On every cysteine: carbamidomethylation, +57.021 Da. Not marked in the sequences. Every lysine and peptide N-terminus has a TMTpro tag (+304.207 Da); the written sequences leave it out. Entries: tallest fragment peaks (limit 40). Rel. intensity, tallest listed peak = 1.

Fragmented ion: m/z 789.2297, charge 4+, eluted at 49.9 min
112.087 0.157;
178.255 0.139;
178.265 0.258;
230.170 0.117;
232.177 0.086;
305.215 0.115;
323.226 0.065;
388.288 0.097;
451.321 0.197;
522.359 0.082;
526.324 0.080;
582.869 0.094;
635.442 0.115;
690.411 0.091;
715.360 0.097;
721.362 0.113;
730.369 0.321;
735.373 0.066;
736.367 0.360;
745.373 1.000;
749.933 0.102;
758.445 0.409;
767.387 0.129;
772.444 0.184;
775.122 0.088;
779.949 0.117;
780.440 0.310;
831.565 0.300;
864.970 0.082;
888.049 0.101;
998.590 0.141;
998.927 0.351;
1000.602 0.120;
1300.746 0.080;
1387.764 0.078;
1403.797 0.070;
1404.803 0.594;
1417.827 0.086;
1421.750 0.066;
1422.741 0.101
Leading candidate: AENKIGTGPPTESKPVIAK (0.90)
PTMs: only the fixed ones
Chemical formula: C117[13C]28H245N27[15N]8O40
Calculated mass: 3152.8915 Da
Bonds covered: 7 of 18
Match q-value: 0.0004
Protein match: Titin (Ttn, A2ASS6)
Position in protein: 20161-20179
Taxon: Mus musculus
Precursor neutral mass: 3152.890 Da
Assigned peaks: y1 at 451.321, y2 at 522.359, y3 at 635.442, y5 at 831.565, y11^2+ at 888.049, b4^2+ at 526.324, b5^2+ at 582.869, b8^2+ at 690.411, b14^3+ at 775.122, intact tag at 305.215

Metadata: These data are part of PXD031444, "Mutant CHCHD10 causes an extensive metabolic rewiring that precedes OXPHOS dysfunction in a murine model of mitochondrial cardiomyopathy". The sample originates from Mus musculus. Recorded for this sample: material: heart. The peptides come from proteins digested with trypsin. MS/MS on Orbitrap Fusion Lumos, fragmentation by HCD.